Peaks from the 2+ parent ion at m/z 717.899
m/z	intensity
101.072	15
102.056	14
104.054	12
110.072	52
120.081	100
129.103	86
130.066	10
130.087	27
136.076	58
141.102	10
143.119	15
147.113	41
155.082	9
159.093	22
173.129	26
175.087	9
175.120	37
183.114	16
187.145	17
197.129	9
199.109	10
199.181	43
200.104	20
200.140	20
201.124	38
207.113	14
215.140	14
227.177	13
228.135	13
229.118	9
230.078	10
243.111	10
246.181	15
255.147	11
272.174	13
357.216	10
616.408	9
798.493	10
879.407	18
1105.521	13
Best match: LSFNDLELKEVK
Assignment confidence: good
Share of listed intensity explained: 43%; Bond coverage: 4 of 11; Residues whose order the peaks leave open: L1-S2, F3-E7, L8-E10
Fragment assignments: 147.113 y1, 246.181 y2, 616.408 y5, 201.124 b2, 129.103 y1-H2O, 130.087 y1-NH3, 357.216 y3-H2O, 183.114 b2-H2O, 173.129 a2, 102.056 Imm-E, 120.081 Imm-F

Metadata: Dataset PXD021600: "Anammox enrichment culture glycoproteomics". Species in the dataset: Candidatus Kuenenia stuttgartensis and Candidatus Brocadia sapporoensis. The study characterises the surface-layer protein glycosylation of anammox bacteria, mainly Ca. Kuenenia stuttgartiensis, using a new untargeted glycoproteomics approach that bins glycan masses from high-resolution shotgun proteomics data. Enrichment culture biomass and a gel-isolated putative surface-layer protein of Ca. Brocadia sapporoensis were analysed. The sample was digested using trypsin. The spectra come from Q Exactive, and fragmentation was by HCD.